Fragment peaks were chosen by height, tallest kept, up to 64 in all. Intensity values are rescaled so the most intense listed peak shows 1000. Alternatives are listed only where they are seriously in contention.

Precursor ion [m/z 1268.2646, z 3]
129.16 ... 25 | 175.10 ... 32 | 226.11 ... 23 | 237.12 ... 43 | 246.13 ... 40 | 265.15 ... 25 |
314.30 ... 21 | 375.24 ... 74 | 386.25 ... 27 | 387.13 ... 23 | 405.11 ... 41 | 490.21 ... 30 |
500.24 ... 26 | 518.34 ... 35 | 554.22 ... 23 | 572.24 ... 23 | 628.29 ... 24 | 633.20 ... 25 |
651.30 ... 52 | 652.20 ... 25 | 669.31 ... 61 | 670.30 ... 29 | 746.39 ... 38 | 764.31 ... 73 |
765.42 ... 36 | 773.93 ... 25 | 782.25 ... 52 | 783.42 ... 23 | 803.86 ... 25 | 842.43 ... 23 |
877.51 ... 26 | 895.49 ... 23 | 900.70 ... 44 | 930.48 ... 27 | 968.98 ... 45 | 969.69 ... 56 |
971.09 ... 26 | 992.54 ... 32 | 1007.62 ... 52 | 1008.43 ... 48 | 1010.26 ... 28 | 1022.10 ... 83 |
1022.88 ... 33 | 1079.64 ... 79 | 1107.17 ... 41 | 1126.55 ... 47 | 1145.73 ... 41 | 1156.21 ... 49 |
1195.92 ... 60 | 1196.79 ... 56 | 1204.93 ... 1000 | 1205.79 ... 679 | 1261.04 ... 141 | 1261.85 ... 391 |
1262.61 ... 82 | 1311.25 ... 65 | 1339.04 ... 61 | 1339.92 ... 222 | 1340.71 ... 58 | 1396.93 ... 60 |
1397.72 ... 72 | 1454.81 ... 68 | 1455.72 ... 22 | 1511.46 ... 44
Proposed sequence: TYSSDDILDDGVLPPTVTLSETSYQSERLEDEAR selected as M+1
Chance of being right: 55%
Other possibilities: TYSSDDILDDGVLPPTVTLSETSYQ(deam)SERLEDEAR (confidence 20%)
Either deamidation, or the instrument picked a heavier isotope.
Annotation, assuming the first:
175.10	y1
237.12	a2
246.13	y2
265.15	b2
375.24	y3
490.21	y4
554.22	b5
651.30	b6-18
652.20	b6-18 isotope
669.31	b6
670.30	b6 isotope
764.31	b7-18
765.42	b7-18 isotope
782.25	b7
783.42	b7 isotope
877.51	b8-18
895.49	b8
992.54	b9-18
1156.21	y20(2+)
1204.93	y21(2+)
1261.04	y22(2+)
1396.93	y25(2+)

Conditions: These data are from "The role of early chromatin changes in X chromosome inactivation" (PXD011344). The analysed material came from Mus musculus. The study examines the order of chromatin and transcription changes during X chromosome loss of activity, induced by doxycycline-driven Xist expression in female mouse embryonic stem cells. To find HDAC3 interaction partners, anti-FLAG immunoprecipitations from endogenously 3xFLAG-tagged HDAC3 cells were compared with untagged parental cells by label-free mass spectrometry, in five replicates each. Sample details: strain: TX1072 female embryonic stem cell line or derived clone; material: embryonic stem cell nuclear extract; extract: anti-FLAG immunoprecipitation, on-bead digest. Digestion of the proteins employed trypsin. The mass spectrometer used was Orbitrap Fusion, with HCD as the fragmentation method. Fragment m/z values are accurate only to about 0.5.